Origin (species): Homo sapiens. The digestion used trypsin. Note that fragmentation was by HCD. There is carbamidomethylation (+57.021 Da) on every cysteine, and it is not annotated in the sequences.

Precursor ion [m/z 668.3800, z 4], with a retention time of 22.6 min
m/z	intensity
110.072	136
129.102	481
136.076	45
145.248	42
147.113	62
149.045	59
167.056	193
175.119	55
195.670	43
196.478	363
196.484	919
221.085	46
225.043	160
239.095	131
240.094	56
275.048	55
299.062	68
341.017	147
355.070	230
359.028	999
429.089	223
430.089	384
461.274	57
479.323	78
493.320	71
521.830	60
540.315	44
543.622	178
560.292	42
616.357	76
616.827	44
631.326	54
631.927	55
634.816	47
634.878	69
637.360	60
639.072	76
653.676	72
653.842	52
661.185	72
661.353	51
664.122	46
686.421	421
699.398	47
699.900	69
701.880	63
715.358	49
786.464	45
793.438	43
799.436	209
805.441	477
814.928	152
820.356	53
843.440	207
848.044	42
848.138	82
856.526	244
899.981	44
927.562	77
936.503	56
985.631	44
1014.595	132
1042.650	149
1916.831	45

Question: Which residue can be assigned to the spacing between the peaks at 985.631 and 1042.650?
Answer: The residue mass of glycine (G) is 57.021, which matches the gap of 57.019.

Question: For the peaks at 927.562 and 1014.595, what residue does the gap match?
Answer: Taking the difference yields 87.033, in agreement with serine (S), residue mass 87.032.

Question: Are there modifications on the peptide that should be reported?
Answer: No.

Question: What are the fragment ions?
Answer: 129.102: b2^2, 147.113: y1, 461.274: y4, 493.320: b9^2, 521.830: b10^2, 540.315: internal PKKGE, 543.622: y16^3, 616.357: internal PRPPPA, 634.878: b12^2, 637.360: y13^2, 664.122: p-NH3^4, 686.421: y6, 699.398: b13^2, 699.900: b13^2 13C, 701.880: y14^2, 793.438: b15^2, 805.441: y24^3, 814.928: y16^2, 843.440: y17^2, 848.138: y25^3, 856.526: y8, 899.981: y18^2, 927.562: y9, 936.503: b19^2, 985.631: b9, 1014.595: y10, 1042.650: b10

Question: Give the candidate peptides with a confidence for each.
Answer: KKPRPPPALGPEETSASAGLPKKGEK [0.99]

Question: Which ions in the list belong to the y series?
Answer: y1, y4, y6, y8, y9, y10, y13, y14, y16, y17, y18, y24 and y25.

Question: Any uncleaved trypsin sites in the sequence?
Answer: 3 (after K1, K22 and K23).

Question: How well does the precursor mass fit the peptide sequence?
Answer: Theory gives m/z 668.3789; the error is then +1.7 ppm.

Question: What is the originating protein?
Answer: Protein SET (SET, Q01105), residues 14 to 39.